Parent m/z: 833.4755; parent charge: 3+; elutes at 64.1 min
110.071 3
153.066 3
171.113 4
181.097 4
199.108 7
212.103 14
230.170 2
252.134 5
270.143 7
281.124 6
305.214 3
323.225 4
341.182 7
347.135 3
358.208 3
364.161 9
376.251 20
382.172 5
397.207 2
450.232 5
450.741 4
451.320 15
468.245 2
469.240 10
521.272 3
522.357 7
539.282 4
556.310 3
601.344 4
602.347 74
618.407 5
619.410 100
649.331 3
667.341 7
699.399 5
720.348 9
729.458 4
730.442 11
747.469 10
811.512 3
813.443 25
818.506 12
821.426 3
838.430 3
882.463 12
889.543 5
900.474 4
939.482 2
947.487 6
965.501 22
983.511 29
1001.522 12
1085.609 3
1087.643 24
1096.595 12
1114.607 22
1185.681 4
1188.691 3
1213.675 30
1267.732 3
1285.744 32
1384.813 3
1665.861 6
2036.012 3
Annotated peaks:
451.32 → y_1
522.36 → y_2
619.41 → y_3
747.47 → y_4
818.51 → y_5
889.54 → y_6
1087.64 → y_8
1188.69 → y_9
1285.74 → y_10
1384.81 → y_11
376.25 → b_1
602.35 → b_3
699.40 → b_4
813.44 → b_5
900.47 → b_6
1001.52 → b_7
1114.61 → b_8
1213.68 → b_9
729.46 → y_4-H2O
730.44 → y_4-NH3
1267.73 → y_10-H2O
882.46 → b_6-H2O
983.51 → b_7-H2O
1096.60 → b_8-H2O
1185.68 → a_9
171.11 → PT-CO internal
181.10 → PT-H2O internal
199.11 → PT internal
212.10 → PN internal
252.13 → PTA-H2O internal
270.14 → PTA internal
341.18 → PTAA internal
397.21 → PTPT internal
468.25 → PTPTA internal
469.24 → PTAAQ internal
539.28 → PTPTAA internal
305.21 → cleaved tag
ID: [+304.2071]-APEPNSTLVPTPTAAQPAK[+304.2071] (confidence 99%)
Mods: a TMTpro tag on the N-terminus and a TMTpro tag on K19; Elemental formula: C99[13C]14H186N24[15N]4O34; Calculated mass: 2497.4037 Da; Precursor error: +0.4 ppm; Backbone bonds with an ion: 16 of 18; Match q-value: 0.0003; Protein's organism: Rattus norvegicus; Precursor neutral mass: 2497.405 Da

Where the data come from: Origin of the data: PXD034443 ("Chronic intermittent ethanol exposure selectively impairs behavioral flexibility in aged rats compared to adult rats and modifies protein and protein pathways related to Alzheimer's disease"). The sample comes from Rattus norvegicus. Experimental condition: material: hippocampus; time: aged (70 weeks old at start); tmt mix: ethanol gavage and water gavage rats; fraction: 2. Proteolytic enzyme: trypsin. Instrument | Q Exactive HF.